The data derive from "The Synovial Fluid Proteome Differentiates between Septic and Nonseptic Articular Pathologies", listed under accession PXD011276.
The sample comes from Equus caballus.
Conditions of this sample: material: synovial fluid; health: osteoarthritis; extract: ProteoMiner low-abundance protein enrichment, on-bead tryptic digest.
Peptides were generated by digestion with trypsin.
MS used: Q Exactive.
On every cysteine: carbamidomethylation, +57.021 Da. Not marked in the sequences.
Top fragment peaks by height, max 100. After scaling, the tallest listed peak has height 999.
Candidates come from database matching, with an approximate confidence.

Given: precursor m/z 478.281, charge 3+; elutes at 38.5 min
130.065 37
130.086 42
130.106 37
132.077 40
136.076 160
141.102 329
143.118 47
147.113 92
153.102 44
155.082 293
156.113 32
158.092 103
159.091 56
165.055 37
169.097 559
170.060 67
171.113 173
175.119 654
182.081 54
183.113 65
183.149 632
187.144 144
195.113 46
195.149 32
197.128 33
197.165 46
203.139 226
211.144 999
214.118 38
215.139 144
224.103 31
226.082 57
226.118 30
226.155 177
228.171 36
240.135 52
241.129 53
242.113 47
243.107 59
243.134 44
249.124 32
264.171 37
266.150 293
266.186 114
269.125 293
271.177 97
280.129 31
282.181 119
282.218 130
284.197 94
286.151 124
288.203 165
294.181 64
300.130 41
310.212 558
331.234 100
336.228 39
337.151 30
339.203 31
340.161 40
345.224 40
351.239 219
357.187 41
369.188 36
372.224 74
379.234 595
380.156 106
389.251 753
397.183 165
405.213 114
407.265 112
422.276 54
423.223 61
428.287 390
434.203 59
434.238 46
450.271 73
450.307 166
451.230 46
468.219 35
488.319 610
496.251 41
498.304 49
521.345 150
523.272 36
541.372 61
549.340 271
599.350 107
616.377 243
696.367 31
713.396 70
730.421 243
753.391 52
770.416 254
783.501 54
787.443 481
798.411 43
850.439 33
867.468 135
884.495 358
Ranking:
1. PAPLVAPGNQVTLR 0.99
Modified residues: none
Formula: C64H109N19O18
Intensity explained: 72%
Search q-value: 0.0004
Protein: Procollagen C-endopeptidase enhancer (PCOLCE, F6WZ69)
Residues: 153-166
Organism: Equus caballus
Peaks accounted for: y1 = 175.119, y2 = 288.203, y3 = 389.251, y4 = 488.319, y5 = 616.377, y6 = 730.421, y7 = 787.443, y8 = 884.495, b2 = 169.097, b3 = 266.150, b4 = 379.234, b6 = 549.340, y1-NH3 = 158.092, y2-NH3 = 271.177, y3-NH3 = 372.224, y5-NH3 = 599.350, y6-NH3 = 713.396, y7-NH3 = 770.416, y8-NH3 = 867.468, y8-NH3^2+ = 434.238, a2 = 141.102, a4 = 351.239, a6 = 521.345, internal VA-CO = 143.118, internal PG = 155.082, internal VA = 171.113, internal PL-CO = 183.149, internal TL-CO = 187.144, internal TL-H2O = 197.128, internal PL = 211.144, internal TL = 215.139, internal APG = 226.118, internal NQ = 243.107, internal PGN = 269.125, internal APL = 282.181, internal LVA = 284.197, internal GNQ = 300.130, internal PLV = 310.212, internal APGN = 340.161, internal PGNQ = 397.183, internal PGNQV = 496.251